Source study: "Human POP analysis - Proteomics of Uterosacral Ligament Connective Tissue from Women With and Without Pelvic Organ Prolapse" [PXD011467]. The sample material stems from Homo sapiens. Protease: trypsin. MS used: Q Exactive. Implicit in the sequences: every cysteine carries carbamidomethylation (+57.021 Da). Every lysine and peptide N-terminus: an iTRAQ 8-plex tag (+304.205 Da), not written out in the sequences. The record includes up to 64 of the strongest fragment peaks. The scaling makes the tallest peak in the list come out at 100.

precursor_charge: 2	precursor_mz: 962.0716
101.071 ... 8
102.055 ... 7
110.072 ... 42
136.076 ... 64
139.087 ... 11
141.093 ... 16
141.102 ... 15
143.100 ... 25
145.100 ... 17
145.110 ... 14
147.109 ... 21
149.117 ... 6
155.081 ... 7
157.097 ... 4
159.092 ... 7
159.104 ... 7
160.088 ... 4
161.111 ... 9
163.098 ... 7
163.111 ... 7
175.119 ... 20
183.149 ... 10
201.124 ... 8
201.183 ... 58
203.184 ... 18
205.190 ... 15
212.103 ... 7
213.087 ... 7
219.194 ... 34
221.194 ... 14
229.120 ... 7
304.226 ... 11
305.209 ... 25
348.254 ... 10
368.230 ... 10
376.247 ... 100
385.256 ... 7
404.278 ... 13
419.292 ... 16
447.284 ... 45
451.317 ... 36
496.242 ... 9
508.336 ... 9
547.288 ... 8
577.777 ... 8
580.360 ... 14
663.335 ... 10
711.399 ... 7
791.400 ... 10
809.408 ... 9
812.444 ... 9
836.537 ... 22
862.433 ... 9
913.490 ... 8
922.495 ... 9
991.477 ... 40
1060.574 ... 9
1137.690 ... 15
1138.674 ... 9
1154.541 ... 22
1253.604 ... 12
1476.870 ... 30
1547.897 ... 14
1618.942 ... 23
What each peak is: b1 376.247, b2 447.284, y14 1476.870, b14-NH3 1618.942, y8 836.537, y1 175.119, a2 419.292, y11 1137.690, y15 1547.897, y3-NH3 368.230, a1 348.254, y3 385.256
Suggested sequence: AAPLQ(+0.98)GMLPGLLAPLR (confidence 65%) / anything else (confidence 35%)
Observed mass: 1922.129 Da